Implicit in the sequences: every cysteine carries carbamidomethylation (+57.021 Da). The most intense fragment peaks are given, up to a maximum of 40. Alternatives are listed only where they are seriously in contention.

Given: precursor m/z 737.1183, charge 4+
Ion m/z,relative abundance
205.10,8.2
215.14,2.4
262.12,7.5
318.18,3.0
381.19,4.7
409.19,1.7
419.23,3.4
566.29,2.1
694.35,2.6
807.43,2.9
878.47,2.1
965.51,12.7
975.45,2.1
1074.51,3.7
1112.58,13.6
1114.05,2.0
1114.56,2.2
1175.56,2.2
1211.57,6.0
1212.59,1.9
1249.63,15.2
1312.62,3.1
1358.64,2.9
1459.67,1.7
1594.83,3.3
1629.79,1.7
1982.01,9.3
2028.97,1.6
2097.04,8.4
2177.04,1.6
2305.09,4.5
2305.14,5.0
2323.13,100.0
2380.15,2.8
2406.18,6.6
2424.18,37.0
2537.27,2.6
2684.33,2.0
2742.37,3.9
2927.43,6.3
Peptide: GFGFITPEDGSKDVFVHFSAIQTNGFK
ID confidence: secure
Competing matches: none close
Monoisotopic mass: 2944.4396 Da | Intensity explained: 85% | Measured neutral mass: 2944.444 Da
Assignments: 566.29 is y5, 694.35 is y6, 807.43 is y7, 878.47 is y8, 965.51 is y9, 1112.58 is y10, 1249.63 is y11, 1594.83 is y14, 1982.01 is y18, 2097.04 is y19, 2323.13 is y21, 2424.18 is y22, 1212.59 is y22²⁺, 2537.27 is y23, 2684.33 is y24, 205.10 is b2, 262.12 is b3, 409.19 is b4, 2380.15 is b22, 2305.14 is y21-H2O, 2406.18 is y22-H2O, 381.19 is a4, 215.14 is int(IT), 318.18 is int(GFI), 419.23 is int(GFIT)

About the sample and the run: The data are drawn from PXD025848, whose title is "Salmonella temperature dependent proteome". The material is from Salmonella enterica subsp. enterica serovar Typhimurium str. 14028S. Experimental condition: strain: 14028s (NCTC 12023); genotype: wild type; material: whole cell lysate; treatment: growth temperature 20 °C; medium: LB medium. The protease used was trypsin. Spectra were acquired on Q Exactive.